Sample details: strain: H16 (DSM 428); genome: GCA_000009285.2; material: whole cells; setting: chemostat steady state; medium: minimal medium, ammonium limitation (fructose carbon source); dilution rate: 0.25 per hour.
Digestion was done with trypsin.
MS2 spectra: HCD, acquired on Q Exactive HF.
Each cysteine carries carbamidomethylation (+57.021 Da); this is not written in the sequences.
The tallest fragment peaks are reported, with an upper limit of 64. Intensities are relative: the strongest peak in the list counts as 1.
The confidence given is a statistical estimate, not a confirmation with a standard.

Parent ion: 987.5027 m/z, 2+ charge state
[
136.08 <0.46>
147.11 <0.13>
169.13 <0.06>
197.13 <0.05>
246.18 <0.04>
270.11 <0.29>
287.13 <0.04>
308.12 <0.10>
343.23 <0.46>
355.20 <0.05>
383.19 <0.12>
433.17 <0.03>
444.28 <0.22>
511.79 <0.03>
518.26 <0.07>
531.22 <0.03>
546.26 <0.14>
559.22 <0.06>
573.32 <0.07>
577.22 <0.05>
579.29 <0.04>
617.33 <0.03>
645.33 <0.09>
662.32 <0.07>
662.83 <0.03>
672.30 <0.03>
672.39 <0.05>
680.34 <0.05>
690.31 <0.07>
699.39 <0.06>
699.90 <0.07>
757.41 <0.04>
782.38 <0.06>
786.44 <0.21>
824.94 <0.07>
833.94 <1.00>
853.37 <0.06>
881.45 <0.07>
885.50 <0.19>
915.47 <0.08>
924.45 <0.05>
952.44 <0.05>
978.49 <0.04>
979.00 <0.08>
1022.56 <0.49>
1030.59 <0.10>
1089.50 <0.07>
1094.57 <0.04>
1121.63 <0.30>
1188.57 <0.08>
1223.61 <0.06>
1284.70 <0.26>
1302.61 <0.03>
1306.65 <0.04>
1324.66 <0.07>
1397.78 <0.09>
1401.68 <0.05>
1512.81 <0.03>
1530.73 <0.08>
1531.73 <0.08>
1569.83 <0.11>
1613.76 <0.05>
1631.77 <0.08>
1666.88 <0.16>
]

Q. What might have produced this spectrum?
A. SGYPGDLYVHVNVETPVK
Est. probability: 99%

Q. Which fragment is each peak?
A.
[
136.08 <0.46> imm. Y
147.11 <0.13> y1
169.13 <0.06> int. PV-CO
197.13 <0.05> int. PV
246.18 <0.04> y2
270.11 <0.29> int. PGD
287.13 <0.04> ?
308.12 <0.10> b3
343.23 <0.46> y3
355.20 <0.05> ?
383.19 <0.12> int. PGDL
433.17 <0.03> int. YPGD
444.28 <0.22> y4
511.79 <0.03> y9++
518.26 <0.07> ?
531.22 <0.03> ?
546.26 <0.14> int. PGDLY
559.22 <0.06> b6-H2O
573.32 <0.07> y5
577.22 <0.05> b6
579.29 <0.04> ?
617.33 <0.03> ?
645.33 <0.09> int. PGDLYV
662.32 <0.07> a7
662.83 <0.03> ?
672.30 <0.03> b7-H2O
672.39 <0.05> y6
680.34 <0.05> ?
690.31 <0.07> b7
699.39 <0.06> y12++
699.90 <0.07> y12++ isotope
757.41 <0.04> ?
782.38 <0.06> ?
786.44 <0.21> y7
824.94 <0.07> y15-H2O++
833.94 <1.00> y15++
853.37 <0.06> b8
881.45 <0.07> ?
885.50 <0.19> y8
915.47 <0.08> y16++
924.45 <0.05> a9
952.44 <0.05> b9
978.49 <0.04> p-H2O++
979.00 <0.08> p-H2O++ isotope
1022.56 <0.49> y9
1030.59 <0.10> ?
1089.50 <0.07> b10
1094.57 <0.04> ?
1121.63 <0.30> y10
1188.57 <0.08> b11
1223.61 <0.06> ?
1284.70 <0.26> y11
1302.61 <0.03> b12
1306.65 <0.04> ?
1324.66 <0.07> ?
1397.78 <0.09> y12
1401.68 <0.05> b13
1512.81 <0.03> y13
1530.73 <0.08> b14
1531.73 <0.08> b14 isotope
1569.83 <0.11> y14
1613.76 <0.05> b15-H2O
1631.77 <0.08> b15
1666.88 <0.16> y15
]

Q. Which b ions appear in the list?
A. b3, b6, b7, b8, b9, b10, b11, b12, b13, b14 and b15.

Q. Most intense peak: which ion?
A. m/z 833.94 corresponds to y15++, i.e. the last 15 residues (PGDLYVHVNVETPVK), charge 2+.

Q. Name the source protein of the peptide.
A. Chaperone protein DnaJ (dnaJ, Q0K758), residues 325 to 342.